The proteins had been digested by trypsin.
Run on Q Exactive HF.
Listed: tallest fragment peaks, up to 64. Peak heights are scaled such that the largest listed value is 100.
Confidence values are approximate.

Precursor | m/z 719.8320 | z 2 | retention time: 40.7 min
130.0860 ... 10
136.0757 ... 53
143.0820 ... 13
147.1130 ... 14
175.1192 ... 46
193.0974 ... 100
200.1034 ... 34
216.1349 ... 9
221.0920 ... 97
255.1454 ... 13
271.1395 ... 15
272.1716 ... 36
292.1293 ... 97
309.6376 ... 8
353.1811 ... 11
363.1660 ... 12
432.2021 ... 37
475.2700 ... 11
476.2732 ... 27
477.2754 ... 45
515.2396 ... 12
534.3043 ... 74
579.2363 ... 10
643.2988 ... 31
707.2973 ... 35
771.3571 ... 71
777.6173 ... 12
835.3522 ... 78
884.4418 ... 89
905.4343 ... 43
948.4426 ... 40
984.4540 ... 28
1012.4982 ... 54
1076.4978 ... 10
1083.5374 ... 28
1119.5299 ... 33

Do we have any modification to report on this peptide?
Yes. Mods: oxidation on M9 and carbamidomethylation on C10.

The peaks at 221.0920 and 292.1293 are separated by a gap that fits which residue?
The difference is 71.0373, which corresponds to alanine (A), residue mass 71.0371.

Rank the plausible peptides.
1. GYAAQLQQM(ox)C(cam)PR, probability 99%

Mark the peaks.
y1 +R = 175.12; y2 +P = 272.17; y3 +C(cam) = 432.20; y4 +M(ox) = 579.24; y5 +Q = 707.30; y6 +Q = 835.35; y7 +L = 948.44; y8 +Q = 1076.50; b2 +GY = 221.09; b3 +A = 292.13; b4 +A = 363.17; y2-NH3 = 255.15; y4-CH4SO = 515.24; y5-CH4SO = 643.30; y6-CH4SO = 771.36; y7-CH4SO = 884.44; y8-CH4SO = 1012.50; y9-CH4SO = 1083.54; a2 = 193.10; int AA = 143.08; int AQ = 200.10; int AAQ = 271.14; Y immonium = 136.08

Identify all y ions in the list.
y1, y2, y3, y4, y5, y6, y7 and y8.

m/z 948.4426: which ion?
Ion: y7. m/z: 948.4426. Corresponds to the last 7 residues (LQQMCPR), charge 1+.